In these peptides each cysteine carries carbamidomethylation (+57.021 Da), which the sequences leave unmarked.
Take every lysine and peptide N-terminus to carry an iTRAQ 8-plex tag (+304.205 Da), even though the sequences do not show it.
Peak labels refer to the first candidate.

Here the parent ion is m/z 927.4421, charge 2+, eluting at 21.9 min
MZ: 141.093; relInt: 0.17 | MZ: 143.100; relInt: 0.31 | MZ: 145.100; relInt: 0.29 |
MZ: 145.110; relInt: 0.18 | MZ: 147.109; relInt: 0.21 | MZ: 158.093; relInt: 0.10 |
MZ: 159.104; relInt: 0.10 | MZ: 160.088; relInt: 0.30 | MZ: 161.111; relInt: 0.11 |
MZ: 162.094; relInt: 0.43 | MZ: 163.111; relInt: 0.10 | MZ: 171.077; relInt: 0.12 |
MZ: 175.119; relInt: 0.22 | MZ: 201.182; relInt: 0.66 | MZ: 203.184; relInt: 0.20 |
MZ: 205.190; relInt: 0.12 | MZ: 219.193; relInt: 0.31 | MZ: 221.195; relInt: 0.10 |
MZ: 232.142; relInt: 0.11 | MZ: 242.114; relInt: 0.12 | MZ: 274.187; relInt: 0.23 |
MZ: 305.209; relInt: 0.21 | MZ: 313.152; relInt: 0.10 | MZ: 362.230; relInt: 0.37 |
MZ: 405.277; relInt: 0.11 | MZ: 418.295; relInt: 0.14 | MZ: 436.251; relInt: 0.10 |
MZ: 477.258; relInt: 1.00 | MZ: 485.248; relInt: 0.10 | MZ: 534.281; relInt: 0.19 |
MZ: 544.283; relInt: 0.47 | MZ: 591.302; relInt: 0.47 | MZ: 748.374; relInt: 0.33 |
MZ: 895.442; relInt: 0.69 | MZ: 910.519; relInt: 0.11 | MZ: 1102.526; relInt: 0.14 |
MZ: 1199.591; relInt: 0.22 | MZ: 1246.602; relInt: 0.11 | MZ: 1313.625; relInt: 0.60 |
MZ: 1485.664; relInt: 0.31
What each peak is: 175.119 [y1], 232.142 [y2], 544.283 [y6], 748.374 [y8], 362.230 [b1], 477.258 [b2], 534.281 [b3], 591.302 [b4], 158.093 [y1-NH3], 1102.526 [y12-CH4SO], 1313.625 [y15-CH4SO], 1246.602 [b11-CH4SO], 895.442 [p-CH4SO 2+], 242.114 [internal P(+15.99)GA], 313.152 [internal P(+15.99)GAA]
Leading candidate: GDGGPP(+15.99)GM(+15.99)TGFP(+15.99)GAAGR
Match probability: 0.50
Lower-ranked matches: GDGGP(+15.99)P(+15.99)GMTGFP(+15.99)GAAGR (0.15)
Measured neutral mass: 1852.870 Da

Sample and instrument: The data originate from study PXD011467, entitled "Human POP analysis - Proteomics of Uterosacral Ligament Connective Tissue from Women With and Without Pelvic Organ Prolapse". Sample from Homo sapiens. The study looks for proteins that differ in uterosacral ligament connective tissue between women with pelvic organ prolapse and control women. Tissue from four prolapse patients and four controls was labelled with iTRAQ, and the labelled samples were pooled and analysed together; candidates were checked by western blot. Experimental condition: material: uterosacral ligament connective tissue. The protein sample was treated with trypsin for digestion. Data were collected on Q Exactive.